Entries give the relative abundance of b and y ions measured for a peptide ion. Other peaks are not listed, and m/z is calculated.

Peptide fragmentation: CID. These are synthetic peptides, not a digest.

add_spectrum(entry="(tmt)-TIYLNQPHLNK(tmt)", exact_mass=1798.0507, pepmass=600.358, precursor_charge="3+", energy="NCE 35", mass_to_charge=np.array([331.218,370.734,376.276,419.261,444.302,483.290,490.319,540.312,603.403,607.365,655.377,678.385,712.398,720.449,734.927,740.462,834.492,837.514,962.551,1079.616]), i=np.array([6,21,43,93,13,4,100,4,17,23,32,8,23,25,13,22,23,50,76,1]), assignment=["b1","y4++","y1","y5++","b2","y6++","y2","y7++","y3","b3","b9++","y9++","b10++","b4","y10++","y4","b5","y5","b6","y7"])

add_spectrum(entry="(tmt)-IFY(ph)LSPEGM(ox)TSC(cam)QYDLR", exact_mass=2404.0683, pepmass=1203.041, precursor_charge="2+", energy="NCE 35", mass_to_charge=np.array([343.254,403.230,490.323,566.293,595.252,694.352,733.352,736.811,780.327,836.869,846.436,854.383,933.468,941.415,958.384,1030.521,1031.918,1042.462,1159.564,1189.498,1216.585,1246.519,1363.621,1375.562,1464.668,1472.615,1551.700,1559.646,1672.731,1711.731,1839.790,1915.760]), i=np.array([9,6,20,9,1,10,38,3,2,5,58,27,52,24,4,8,6,24,100,5,11,56,10,7,4,86,3,40,14,2,5,8]), assignment=["b1","y3","b2","y4","y9++","y5","b3","y12++","y13++","y14++","b4","y6","b5","y7","y15++","b6","y16++","y8","b7","y9","b8","y10","b9","y11","b10","y12","b11","y13","y14","b12","b13","y15"])

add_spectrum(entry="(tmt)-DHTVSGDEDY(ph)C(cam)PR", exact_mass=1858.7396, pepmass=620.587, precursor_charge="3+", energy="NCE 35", mass_to_charge=np.array([175.119,241.632,272.172,292.156,338.120,341.690,345.197,385.206,395.633,413.716,432.202,460.154,471.230,482.256,517.668,535.751,546.179,583.304,589.695,593.265,639.229,675.232,682.372,689.753,714.780,758.282,769.404,790.259,794.795,826.426,843.321,919.302,941.453,1034.328,1091.350,1178.382,1277.450]), i=np.array([3,12,11,23,3,24,14,31,5,8,16,10,79,30,17,44,29,48,100,69,9,39,43,5,14,5,13,55,16,7,7,16,6,13,22,57,2]), assignment=["y1","b2++","y2","b3++","y4++","b4++","b1","b5++","y5++","b6++","y3","y6++","b7++","b2","y7++","b8++","y8++","b3","y9++","b9++","y10++","y4","b4","y11++","b10++","y12++","b5","y5","b11++","b6","b12++","y6","b7","y7","y8","y9","y10"])

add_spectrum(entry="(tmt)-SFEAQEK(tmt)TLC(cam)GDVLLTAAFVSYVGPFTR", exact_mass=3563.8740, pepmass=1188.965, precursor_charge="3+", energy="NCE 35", mass_to_charge=np.array([464.271,520.288,577.309,586.809,593.313,622.327,639.858,664.350,676.378,690.382,708.370,746.924,764.912,792.409,821.454,826.940,839.441,855.450,870.988,912.964,921.452,926.473,928.501,957.012,962.498,1019.040,1025.542,1037.027,1075.582,1093.569,1126.106,1144.093,1161.624,1172.610,1197.143,1243.647,1270.677,1278.709,1314.684,1320.211,1322.722,1363.727,1379.757,1387.243,1415.732,1445.259,1451.273,1486.791,1492.841,1494.793,1523.304,1528.816,1551.313,1624.847,1641.900,1652.872,1695.888,1709.893,1740.968,1855.995,1913.017,1923.989]), i=np.array([3,15,31,2,9,1,10,3,21,8,1,25,5,5,2,16,24,6,1,68,10,60,7,2,44,100,39,3,93,9,55,22,37,39,29,59,57,5,37,32,17,28,2,7,64,7,5,17,6,84,80,39,3,8,18,5,18,3,26,3,7,7]), assignment=["b2","y4","y5","y10++","b3","y11++","b7++","b4","y6","b8++","y13++","b9++","y14++","b5","y15++","b10++","y7","b11++","y16++","b12++","b6","y8","y17++","y18++","b13++","b14++","y9","y19++","b15++","y20++","b16++","y21++","b17++","y10","b18++","y11","b19++","b7","y12","b20++","y22++","b21++","b8","y23++","y13","b22++","y24++","y25++","b9","b23++","b24++","y14","y26++","y27++","y15","b10","b27++","b11","y16","y17","y18","b13"])

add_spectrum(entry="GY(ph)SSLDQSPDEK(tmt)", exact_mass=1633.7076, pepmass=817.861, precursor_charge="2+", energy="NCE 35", mass_to_charge=np.array([301.058,376.276,388.090,466.748,475.122,505.318,524.261,580.803,588.207,620.345,624.319,667.836,703.233,717.398,789.350,804.430,831.292,918.324,932.489,1015.377,1047.516,1130.404,1160.600,1247.632,1259.446,1334.664]), i=np.array([9,25,15,4,4,18,3,3,10,6,11,11,21,100,25,57,8,22,19,6,31,5,7,7,10,3]), assignment=["b2","y1","b3","y6++","b4","y2","y7++","y8++","b5","y3","y9++","y10++","b6","y4","y11++","y5","b7","b8","y6","b9","y7","b10","y8","y9","b11","y10"])

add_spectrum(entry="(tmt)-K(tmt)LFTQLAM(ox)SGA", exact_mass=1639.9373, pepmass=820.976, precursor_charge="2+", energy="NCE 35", mass_to_charge=np.array([381.144,452.181,538.847,565.265,587.428,595.389,630.908,693.324,700.512,704.425,747.941,776.452,794.371,847.581,948.628,1054.524,1076.687,1189.771,1260.808]), i=np.array([3,1,22,3,8,44,100,1,6,78,42,32,3,8,7,1,13,17,18]), assignment=["y4","y5","b5++","y6","b1","b6++","b7++","y7","b2","b8++","b9++","b10++","y8","b3","b4","y10","b5","b6","b7"])

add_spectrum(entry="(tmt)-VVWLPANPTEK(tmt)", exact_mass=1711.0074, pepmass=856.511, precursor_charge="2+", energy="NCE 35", mass_to_charge=np.array([329.239,376.276,428.307,493.279,505.318,614.386,703.419,727.470,817.462,824.523,888.499,895.560,985.552,1009.603,1098.636,1284.715,1336.746,1383.783]), i=np.array([10,7,15,2,3,35,19,64,5,3,3,3,100,11,18,20,4,14]), assignment=["b1","y1","b2","y7++","y2","b3","y4","b4","y5","b5","y6","b6","y7","b7","y8","y9","b10","y10"])

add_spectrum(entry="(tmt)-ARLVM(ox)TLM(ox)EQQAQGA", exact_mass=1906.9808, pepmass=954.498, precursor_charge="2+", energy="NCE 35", mass_to_charge=np.array([602.289,669.461,717.886,781.915,804.398,816.496,817.434,878.367,881.463,909.974,917.544,1030.628,1177.663]), i=np.array([5,9,9,18,5,14,41,23,100,41,23,5,5]), assignment=["y6","b4","b10++","b11++","y14++","b5","b12++","y8","b13++","b14++","b6","b7","b8"])

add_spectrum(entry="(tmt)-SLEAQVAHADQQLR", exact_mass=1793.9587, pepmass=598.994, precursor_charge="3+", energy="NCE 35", mass_to_charge=np.array([175.119,288.203,317.202,365.696,416.262,430.286,434.225,469.744,519.278,533.298,544.320,559.329,568.817,583.307,618.826,626.330,630.366,659.347,683.347,690.359,730.384,739.889,754.389,758.425,810.931,857.493,867.443,928.530,938.480,1037.549]), i=np.array([2,4,2,2,4,5,44,15,21,46,28,32,37,100,13,20,12,35,2,9,57,4,20,49,12,22,45,39,18,4]), assignment=["y1","y2","b1","y6++","y3","b2","y7++","y8++","y9++","b8++","y4","b3","b9++","y10++","y11++","b10++","b4","y5","y12++","b11++","y6","y13++","b12++","b5","b13++","b6","y7","b7","y8","y9"])

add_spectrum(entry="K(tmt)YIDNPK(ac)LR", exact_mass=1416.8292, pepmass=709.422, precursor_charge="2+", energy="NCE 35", mass_to_charge=np.array([288.203,375.223,458.309,480.771,521.328,530.793,555.361,565.824,622.366,634.413,669.404,749.440,784.431,863.482,897.515,960.535,1060.579,1130.641,1243.725]), i=np.array([1,1,2,2,8,1,9,6,4,9,100,91,6,14,4,3,2,3,8]), assignment=["y2","b4++","y3","b6++","b2","y8++","y4","b7++","b8++","b3","y5","b4","y6","b5","y7","b6","y8","b7","b8"])

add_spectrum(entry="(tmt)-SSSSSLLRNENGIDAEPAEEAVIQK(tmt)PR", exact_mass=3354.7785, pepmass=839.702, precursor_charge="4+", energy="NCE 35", mass_to_charge=np.array([272.172,315.218,317.202,379.248,404.234,433.592,435.790,457.272,485.324,489.622,491.266,520.843,532.637,556.316,578.298,581.325,594.658,629.430,632.353,645.846,649.885,651.360,665.330,685.404,689.374,702.868,731.378,733.930,757.488,770.403,778.414,787.920,798.451,822.436,833.970,860.131,870.572,880.952,891.498,897.826,926.836,945.474,948.025,955.847,969.641,976.536,984.858,994.000,1013.868,1028.879,1029.519,1033.558,1040.678,1047.600,1061.230,1094.040,1098.079,1155.100,1158.561,1161.642,1169.720,1194.080,1233.151,1243.614,1289.693,1290.685,1298.763,1300.156,1369.800,1433.267,1461.750,1466.853,1689.860]), i=np.array([3,2,2,2,3,3,3,2,4,3,3,14,3,3,3,6,4,13,8,14,8,2,8,21,5,8,23,44,22,6,26,11,12,27,5,3,28,24,19,6,4,100,6,5,14,11,7,7,5,4,67,13,15,4,3,8,2,2,13,3,9,5,2,10,1,2,4,5,2,1,1,6,1]), assignment=["y2","y3++","b1","y4++","b2","y9+++","y5++","y10+++","y6++","y11+++","b3","y7++","y12+++","y13+++","b4","b9++","y14+++","y3","y15+++","b10++","y9++","y16+++","b5","y10++","y17+++","b11++","b12++","y11++","y4","y19+++","b6","b13++","y12++","y20+++","y13++","y21+++","y5","b15++","b7","y22+++","y23+++","b16++","y15++","y24+++","y6","y16++","y25+++","b17++","y26+++","b25+++","b18++","y17++","y7","b8","b26+++","b19++","y18++","y19++","b20++","b9","y8","b21++","y20++","b22++","y21++","b10","y9","b23++","y10","y24++","b12","y11","b14"])

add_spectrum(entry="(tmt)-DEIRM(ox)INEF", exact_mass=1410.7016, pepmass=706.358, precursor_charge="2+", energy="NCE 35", mass_to_charge=np.array([345.197,474.240,623.819,938.476]), i=np.array([50,100,100,50]), assignment=["b1","b2","b8++","y7"])

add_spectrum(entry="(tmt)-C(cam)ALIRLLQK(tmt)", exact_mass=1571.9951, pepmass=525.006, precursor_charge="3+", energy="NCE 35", mass_to_charge=np.array([188.642,252.671,309.213,365.755,376.276,390.201,422.257,443.805,461.238,478.799,500.347,504.334,535.341,556.889,574.322,592.408,599.371,617.418,687.406,730.502,843.507,886.604,956.591,1069.675,1197.734]), i=np.array([4,14,4,4,74,20,84,9,24,11,13,100,16,18,77,40,50,52,25,48,2,1,2,2,2]), assignment=["y1++","y2++","y3++","y4++","y1","b1","b5++","y5++","b2","b6++","y6++","y2","b7++","y7++","b3","y8++","b8++","y3","b4","y4","b5","y5","b6","b7","b8"])